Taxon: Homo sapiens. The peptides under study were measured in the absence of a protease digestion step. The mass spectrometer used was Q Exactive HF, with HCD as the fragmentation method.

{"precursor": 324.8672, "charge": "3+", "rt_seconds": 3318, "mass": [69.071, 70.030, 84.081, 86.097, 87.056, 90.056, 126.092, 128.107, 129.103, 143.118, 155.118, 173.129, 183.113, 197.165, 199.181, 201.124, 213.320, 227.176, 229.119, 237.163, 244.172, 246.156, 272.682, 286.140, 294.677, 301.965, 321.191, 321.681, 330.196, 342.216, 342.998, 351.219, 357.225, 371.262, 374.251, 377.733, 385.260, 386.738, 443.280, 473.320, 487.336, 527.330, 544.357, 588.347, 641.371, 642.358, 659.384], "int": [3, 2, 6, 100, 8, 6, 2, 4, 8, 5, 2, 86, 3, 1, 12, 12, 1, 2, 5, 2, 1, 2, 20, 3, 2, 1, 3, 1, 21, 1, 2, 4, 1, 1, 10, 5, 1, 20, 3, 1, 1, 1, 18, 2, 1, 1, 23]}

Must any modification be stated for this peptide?
No.

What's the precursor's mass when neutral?
971.580 Da, i.e. (m/z − 1.00728) × 3.

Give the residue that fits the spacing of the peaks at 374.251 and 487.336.
Between the peaks lies a gap of 113.085, matching leucine or isoleucine (L/I), for which the residue mass is 113.084.

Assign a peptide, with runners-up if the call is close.
SLIDGIKRA
Assignment confidence: 99%
Also possible: none found

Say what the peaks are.
86.097  Imm-L/I
173.129  a2
659.384  y6
330.196  y6²⁺
386.738  y7²⁺
272.682  y5²⁺
544.357  y5
201.124  b2
199.181  internal LI-CO
374.251  y3
90.056  y1
84.081  Imm-K-NH3
229.119  internal ID
377.733  y7-H2O²⁺
183.113  b2-H2O
286.140  internal IDG
321.191  y6-H2O²⁺
443.280  y8²⁺
246.156  y2
227.176  internal LI
321.681  y6-NH3²⁺
487.336  y4
641.371  y6-H2O
527.330  y5-NH3
642.358  y6-NH3
357.225  y3-NH3
244.172  y4²⁺

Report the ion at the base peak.
That's Imm-L/I at m/z 86.097, in other words the immonium ion of leucine or isoleucine.

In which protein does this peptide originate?
Adenosylhomocysteinase (AHCY, P23526), residues 198 to 206.

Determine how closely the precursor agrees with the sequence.
Error +3.5 ppm vs. calculated m/z 324.8661.

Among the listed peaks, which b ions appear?
b2.